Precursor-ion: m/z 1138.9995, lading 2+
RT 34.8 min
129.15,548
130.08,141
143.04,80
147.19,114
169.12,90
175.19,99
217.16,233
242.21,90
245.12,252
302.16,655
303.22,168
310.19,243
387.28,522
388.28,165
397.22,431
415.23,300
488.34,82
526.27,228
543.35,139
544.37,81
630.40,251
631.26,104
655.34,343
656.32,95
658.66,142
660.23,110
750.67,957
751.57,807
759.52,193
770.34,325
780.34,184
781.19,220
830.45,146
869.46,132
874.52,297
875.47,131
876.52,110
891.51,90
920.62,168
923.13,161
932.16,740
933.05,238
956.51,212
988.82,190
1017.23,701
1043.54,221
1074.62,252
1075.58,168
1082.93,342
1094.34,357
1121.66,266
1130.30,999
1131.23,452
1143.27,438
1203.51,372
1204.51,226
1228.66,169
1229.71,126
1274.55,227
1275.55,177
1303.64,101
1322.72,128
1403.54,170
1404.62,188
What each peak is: y1 +K = 147.19, y2 +Y = 310.19, y3 +S = 397.22, y4 +E = 526.27, y5 +E = 655.34, y6 +D = 770.34, y7 +V = 869.46, y8 +S = 956.51, y9 +S = 1043.54, y11 +GC = 1203.51, y12 +A = 1274.55, y13 +E = 1403.54, y17++ = 932.16, y19++ +GI = 1017.23, y20++ +M = 1082.93, b2 +LM = 245.12, b3 +G = 302.16, b4 +I = 415.23, b5 +K = 543.35, b6 +S = 630.40, b7 +E = 759.52, b8 +D = 874.52, b10 +EA = 1074.62, y1-H2O = 129.15, b13-H2O = 1303.64, a2 = 217.16, a4 = 387.28, parent-H2O++ = 1130.30, b6 M+1 = 631.26, y5 M+1 = 656.32, b8 M+1 = 875.47, b10 M+1 = 1075.58, y11 M+1 = 1204.51, y12 M+1 = 1275.55
Peptide matches:
1) LMGIKSEDEAGCSSVDEESYK	99%
Elemental formula: C93H149N23O39S2; Theoretical neutral mass: 2275.9824 Da; Precursor error: +0.9 ppm; Share of listed intensity explained: 61%; Cleavages seen: 19 of 20; Protein match: Arginine/serine-rich coiled-coil protein 2 (Rsrc2, A2RTL5); Protein positions: 313-333; Species: Mus musculus; Measured neutral mass: 2275.984 Da

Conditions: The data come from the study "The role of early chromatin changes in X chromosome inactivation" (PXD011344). Organism: Mus musculus. The study examines the order of chromatin and transcription changes during X chromosome loss of activity, induced by doxycycline-driven Xist expression in female mouse embryonic stem cells. To find HDAC3 interaction partners, anti-FLAG immunoprecipitations from endogenously 3xFLAG-tagged HDAC3 cells were compared with untagged parental cells by label-free mass spectrometry, in five replicates each. Experimental condition: strain: TX1072 female embryonic stem cell line or derived clone; material: embryonic stem cell nuclear extract; extract: anti-FLAG immunoprecipitation, on-bead digest. The digestion used trypsin. Instrument used: Orbitrap Fusion. Fragmentation used: HCD. MS2 resolution: low (0.5 m/z tolerance).